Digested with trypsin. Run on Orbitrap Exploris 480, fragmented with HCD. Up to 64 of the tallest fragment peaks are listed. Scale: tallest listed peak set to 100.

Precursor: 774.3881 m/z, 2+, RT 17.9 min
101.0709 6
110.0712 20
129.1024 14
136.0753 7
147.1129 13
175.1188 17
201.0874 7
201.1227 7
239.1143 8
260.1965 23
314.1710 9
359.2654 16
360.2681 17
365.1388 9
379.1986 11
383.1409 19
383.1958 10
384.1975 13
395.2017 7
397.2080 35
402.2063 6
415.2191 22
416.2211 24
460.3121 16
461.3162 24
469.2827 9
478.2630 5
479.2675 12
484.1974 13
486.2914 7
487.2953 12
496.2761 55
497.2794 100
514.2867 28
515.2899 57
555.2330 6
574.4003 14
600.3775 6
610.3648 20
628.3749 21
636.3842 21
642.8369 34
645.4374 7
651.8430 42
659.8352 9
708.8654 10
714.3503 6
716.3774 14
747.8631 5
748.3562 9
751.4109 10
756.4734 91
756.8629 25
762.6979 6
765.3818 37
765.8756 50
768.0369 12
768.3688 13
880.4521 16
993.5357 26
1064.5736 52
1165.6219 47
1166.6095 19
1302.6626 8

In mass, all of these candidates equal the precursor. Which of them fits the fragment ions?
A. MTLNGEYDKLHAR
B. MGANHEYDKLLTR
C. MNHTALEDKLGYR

Option C, MNHTALEDKLGYR. Matched b and y ions per candidate: 2 for A, 2 for B and 12 for C.

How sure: 99%
Peak annotations:
| m/z | ion |
|---|---|
| 110.0712 | immonium H |
| 136.0753 | immonium Y |
| 175.1188 | y1 |
| 239.1143 | internal HT |
| 314.1710 | internal ALE |
| 365.1388 | b3-H2O |
| 395.2017 | y3 |
| 415.2191 | internal TALE |
| 484.1974 | b4 |
| 555.2330 | b5 |
| 636.3842 | y5 |
| 642.8369 | y11-H2O^2 |
| 651.8430 | y11^2 |
| 708.8654 | y12^2 |
| 751.4109 | y6 |
| 765.3818 | precursor-H2O^2 |
| 765.8756 | precursor-NH3^2 |
| 880.4521 | y7 |
| 993.5357 | y8 |
| 1064.5736 | y9 |
| 1165.6219 | y10 |